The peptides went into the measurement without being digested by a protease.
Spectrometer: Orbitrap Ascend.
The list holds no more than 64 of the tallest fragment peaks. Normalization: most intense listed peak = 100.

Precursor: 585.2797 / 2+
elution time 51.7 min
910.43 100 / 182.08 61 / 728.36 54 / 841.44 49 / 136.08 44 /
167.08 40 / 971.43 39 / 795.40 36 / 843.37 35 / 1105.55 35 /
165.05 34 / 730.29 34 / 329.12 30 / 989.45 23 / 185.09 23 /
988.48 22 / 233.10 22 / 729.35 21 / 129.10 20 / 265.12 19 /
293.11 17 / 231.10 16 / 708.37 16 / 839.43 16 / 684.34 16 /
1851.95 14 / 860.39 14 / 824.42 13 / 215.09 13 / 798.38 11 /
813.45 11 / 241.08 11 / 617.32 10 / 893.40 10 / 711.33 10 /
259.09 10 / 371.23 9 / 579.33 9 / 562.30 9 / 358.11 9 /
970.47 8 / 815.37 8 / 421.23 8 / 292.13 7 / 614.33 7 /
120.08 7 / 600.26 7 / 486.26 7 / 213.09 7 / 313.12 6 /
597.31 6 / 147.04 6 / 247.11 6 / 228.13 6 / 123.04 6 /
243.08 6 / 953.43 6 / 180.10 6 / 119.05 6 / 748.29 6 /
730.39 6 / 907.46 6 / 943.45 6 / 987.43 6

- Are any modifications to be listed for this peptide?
  No, none to report.

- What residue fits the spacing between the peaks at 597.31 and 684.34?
  With a residue mass of 87.03, serine (S) matches the gap of 87.03.

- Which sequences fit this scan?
  #1 EELNSGKVMY: firm

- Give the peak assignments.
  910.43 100 [unassigned] / 182.08 61 [y1] / 728.36 54 [unassigned] / 841.44 49 [unassigned] / 136.08 44 [immonium Y] /
167.08 40 [unassigned] / 971.43 39 [unassigned] / 795.40 36 [unassigned] / 843.37 35 [unassigned] / 1105.55 35 [unassigned] /
165.05 34 [unassigned] / 730.29 34 [unassigned] / 329.12 30 [unassigned] / 989.45 23 [unassigned] / 185.09 23 [unassigned] /
988.48 22 [b9] / 233.10 22 [unassigned] / 729.35 21 [unassigned] / 129.10 20 [unassigned] / 265.12 19 [unassigned] /
293.11 17 [unassigned] / 231.10 16 [a2] / 708.37 16 [unassigned] / 839.43 16 [b8-H2O] / 684.34 16 [y6] /
1851.95 14 [unassigned] / 860.39 14 [unassigned] / 824.42 13 [unassigned] / 215.09 13 [unassigned] / 798.38 11 [y7] /
813.45 11 [unassigned] / 241.08 11 [b2-H2O] / 617.32 10 [unassigned] / 893.40 10 [unassigned] / 711.33 10 [unassigned] /
259.09 10 [b2] / 371.23 9 [unassigned] / 579.33 9 [unassigned] / 562.30 9 [unassigned] / 358.11 9 [unassigned] /
970.47 8 [b9-H2O] / 815.37 8 [unassigned] / 421.23 8 [unassigned] / 292.13 7 [unassigned] / 614.33 7 [unassigned] /
120.08 7 [unassigned] / 600.26 7 [unassigned] / 486.26 7 [unassigned] / 213.09 7 [unassigned] / 313.12 6 [y2] /
597.31 6 [y5] / 147.04 6 [unassigned] / 247.11 6 [unassigned] / 228.13 6 [unassigned] / 123.04 6 [unassigned] /
243.08 6 [unassigned] / 953.43 6 [unassigned] / 180.10 6 [unassigned] / 119.05 6 [unassigned] / 748.29 6 [unassigned] /
730.39 6 [unassigned] / 907.46 6 [unassigned] / 943.45 6 [unassigned] / 987.43 6 [unassigned]
Further peaks fit a co-eluting peptide: EMDSERLQY, 2+, precursor 585.76. Ions: y4 579.33, y5 708.37, b6 748.29, y6 795.40, y7 910.43